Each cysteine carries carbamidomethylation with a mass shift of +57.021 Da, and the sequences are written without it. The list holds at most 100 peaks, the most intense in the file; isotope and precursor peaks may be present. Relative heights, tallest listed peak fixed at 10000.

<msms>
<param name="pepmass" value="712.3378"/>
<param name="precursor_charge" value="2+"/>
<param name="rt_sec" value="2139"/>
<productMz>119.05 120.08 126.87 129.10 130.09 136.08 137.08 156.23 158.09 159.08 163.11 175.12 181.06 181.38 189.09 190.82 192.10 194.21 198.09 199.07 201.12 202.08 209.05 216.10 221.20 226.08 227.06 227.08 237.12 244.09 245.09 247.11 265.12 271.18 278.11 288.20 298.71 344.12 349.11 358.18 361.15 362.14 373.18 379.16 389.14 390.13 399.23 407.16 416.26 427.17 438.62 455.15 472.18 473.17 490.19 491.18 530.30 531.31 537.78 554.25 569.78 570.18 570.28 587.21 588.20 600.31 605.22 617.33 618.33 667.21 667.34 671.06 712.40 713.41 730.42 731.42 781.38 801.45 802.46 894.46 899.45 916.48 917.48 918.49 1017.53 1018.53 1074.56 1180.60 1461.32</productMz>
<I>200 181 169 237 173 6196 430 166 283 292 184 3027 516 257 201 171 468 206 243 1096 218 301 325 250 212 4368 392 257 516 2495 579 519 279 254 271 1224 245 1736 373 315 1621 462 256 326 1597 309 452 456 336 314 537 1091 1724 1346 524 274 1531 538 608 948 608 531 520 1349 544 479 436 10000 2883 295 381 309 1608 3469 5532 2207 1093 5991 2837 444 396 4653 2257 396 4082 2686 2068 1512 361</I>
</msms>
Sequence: ENYTDALSNQLR
Estimated confidence: 0.99
Modifications: none
Chemical formula: C59H94N18O23
Calculated mass: 1422.6739 Da
Bonds covered: 10 of 11
Organism: Homo sapiens
Observed mass: 1422.661 Da
Interpreted peaks: 175.12 y1, 288.20 y2, 416.26 y3, 530.30 y4, 617.33 y5, 730.42 y6, 801.45 y7, 916.48 y8, 1017.53 y9, 1180.60 y10, 244.09 b2, 407.16 b3, 158.09 y1-NH3, 271.18 y2-NH3, 399.23 y3-NH3, 600.31 y5-NH3, 899.45 y8-NH3, 226.08 b2-H2O, 227.06 b2-NH3, 389.14 b3-H2O, 390.13 b3-NH3, 490.19 b4-H2O, 605.22 b5-H2O, 216.10 a2, 379.16 a3, 201.12 internal LS, 237.12 internal YT-CO, 247.11 internal YT-H2O, 265.12 internal YT, 278.11 internal NY, 136.08 Imm-Y, 137.08 Imm-Y iso1, 227.08 b2-H2O iso1, 245.09 b2 iso1, 531.31 y4 iso1, 618.33 y5 iso1, 731.42 y6 iso1, 802.46 y7 iso1, 917.48 y8 iso1, 918.49 y8 iso2, 1018.53 y9 iso1

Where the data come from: The sample material stems from Homo sapiens. Fragmentation used: HCD.